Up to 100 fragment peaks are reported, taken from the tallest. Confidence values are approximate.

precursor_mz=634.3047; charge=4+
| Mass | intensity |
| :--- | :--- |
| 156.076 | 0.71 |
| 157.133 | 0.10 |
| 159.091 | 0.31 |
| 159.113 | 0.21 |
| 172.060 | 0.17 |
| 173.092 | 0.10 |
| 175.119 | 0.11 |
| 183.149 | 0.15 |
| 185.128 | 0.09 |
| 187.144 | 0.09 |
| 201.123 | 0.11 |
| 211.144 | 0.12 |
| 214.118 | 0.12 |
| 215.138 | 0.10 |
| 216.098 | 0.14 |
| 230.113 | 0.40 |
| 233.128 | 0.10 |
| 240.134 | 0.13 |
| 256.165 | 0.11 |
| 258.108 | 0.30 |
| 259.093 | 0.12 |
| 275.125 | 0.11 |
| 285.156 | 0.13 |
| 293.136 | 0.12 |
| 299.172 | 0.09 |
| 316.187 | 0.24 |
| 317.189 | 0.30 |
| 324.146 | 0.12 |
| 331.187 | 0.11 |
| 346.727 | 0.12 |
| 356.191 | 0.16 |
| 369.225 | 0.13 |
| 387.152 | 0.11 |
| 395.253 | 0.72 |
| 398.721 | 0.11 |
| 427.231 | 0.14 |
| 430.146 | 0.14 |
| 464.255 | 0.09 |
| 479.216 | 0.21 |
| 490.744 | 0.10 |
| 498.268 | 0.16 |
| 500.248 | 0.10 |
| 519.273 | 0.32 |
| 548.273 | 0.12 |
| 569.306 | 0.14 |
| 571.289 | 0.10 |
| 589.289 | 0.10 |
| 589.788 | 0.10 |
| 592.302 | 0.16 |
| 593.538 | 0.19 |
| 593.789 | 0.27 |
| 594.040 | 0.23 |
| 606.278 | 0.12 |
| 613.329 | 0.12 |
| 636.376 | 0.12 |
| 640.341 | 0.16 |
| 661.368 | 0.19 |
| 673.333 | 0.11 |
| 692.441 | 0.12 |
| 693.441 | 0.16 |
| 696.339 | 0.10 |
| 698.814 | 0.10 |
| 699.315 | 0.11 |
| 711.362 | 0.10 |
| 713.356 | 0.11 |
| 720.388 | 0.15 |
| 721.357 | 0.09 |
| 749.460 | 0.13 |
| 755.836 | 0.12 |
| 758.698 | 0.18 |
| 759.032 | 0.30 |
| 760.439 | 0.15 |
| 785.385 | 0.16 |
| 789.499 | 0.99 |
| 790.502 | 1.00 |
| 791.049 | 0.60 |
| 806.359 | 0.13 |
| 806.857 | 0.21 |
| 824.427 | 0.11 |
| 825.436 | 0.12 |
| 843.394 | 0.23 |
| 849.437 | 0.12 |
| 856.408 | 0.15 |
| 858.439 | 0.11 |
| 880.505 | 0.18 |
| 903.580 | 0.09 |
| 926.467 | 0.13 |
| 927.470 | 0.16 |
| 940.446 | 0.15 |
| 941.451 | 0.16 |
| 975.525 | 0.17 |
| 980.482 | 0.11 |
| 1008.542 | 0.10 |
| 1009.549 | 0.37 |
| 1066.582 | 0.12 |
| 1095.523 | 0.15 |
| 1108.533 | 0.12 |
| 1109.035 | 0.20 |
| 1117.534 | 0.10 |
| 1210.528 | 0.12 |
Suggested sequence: YPIEHGIITNWDDMEKIWHH
Probability: 99%
Molecular formula: C117H164N30O32S
Mass error: +1.9 ppm
Matched intensity: 29%
Peptide ends: one end was not made by the enzyme
Residues the ladder does not order: I3-I8
Peak annotations:
y1	156.076
imm(W)	159.091
a2	233.128
y2-18	275.125
y2	293.136
b3-18	356.191
y3	479.216
y7^2	490.744
y4	592.302
y19^4	593.538
y19^4+i	593.789
y19^4+2i	594.040
y10^2	698.814
y10^2+i	699.315
y5	720.388
y11^2	755.836
y18^3	758.698
y18^3+i	759.032
y19^3	791.049
y12^2	806.359
y12^2+i	806.857
b14^2	843.394
y6	849.437
y7	980.482
y8	1095.523
y9	1210.528

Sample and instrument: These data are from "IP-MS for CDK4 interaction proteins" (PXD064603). Sampled organism(s): Homo sapiens. Protease: trypsin. The mass spectrometer used was Orbitrap Fusion Lumos, with HCD as the fragmentation method.